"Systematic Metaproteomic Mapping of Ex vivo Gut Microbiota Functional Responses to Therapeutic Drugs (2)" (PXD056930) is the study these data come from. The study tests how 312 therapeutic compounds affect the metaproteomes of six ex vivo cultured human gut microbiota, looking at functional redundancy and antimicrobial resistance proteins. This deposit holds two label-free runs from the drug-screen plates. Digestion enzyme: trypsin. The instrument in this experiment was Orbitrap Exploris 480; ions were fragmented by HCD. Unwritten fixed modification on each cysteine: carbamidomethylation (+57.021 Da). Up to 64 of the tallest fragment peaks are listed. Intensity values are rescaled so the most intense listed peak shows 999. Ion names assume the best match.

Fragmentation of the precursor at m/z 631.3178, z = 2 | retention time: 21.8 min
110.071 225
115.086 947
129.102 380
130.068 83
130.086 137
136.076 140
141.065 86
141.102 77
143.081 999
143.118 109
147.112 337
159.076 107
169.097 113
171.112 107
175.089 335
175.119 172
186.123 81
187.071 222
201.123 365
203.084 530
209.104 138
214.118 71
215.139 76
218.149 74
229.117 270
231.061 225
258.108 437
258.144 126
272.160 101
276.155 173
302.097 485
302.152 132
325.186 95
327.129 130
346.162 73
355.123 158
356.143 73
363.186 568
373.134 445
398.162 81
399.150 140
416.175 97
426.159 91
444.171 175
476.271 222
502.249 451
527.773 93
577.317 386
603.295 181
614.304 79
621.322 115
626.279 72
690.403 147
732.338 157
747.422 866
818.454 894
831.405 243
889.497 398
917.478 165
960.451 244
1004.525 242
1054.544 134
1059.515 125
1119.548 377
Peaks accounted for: a2 (115.086) | y1-H2O (129.102) | y1-NH3 (130.086) | b2 (143.081) | int GL-CO (143.118) | y1 (147.112) | int AD-CO (159.076) | int GL (171.112) | int AD (187.071) | int IS (201.123) | int LT (215.139) | int DD (231.061) | b3 (258.108) | y2-H2O (258.144) | int GLT (272.160) | y2 (276.155) | int ADD (302.097) | y3-NH3 (346.162) | b4-H2O (355.123) | y3 (363.186) | b4 (373.134) | a5 (416.175) | b5-H2O (426.159) | b5 (444.171) | y4 (476.271) | y5 (577.317) | y6 (690.403) | y7 (747.422) | y8 (818.454) | y9 (889.497) | y10 (1004.525) | y11 (1119.548)
Proposed peptide: AADDAAGLTISEK (very high, 99%)
Modified residues: none
Formula: C52H88N14O22
Theoretical neutral mass: 1260.6198 Da
Intensity explained: 67%
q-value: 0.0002
Order taken from the database: none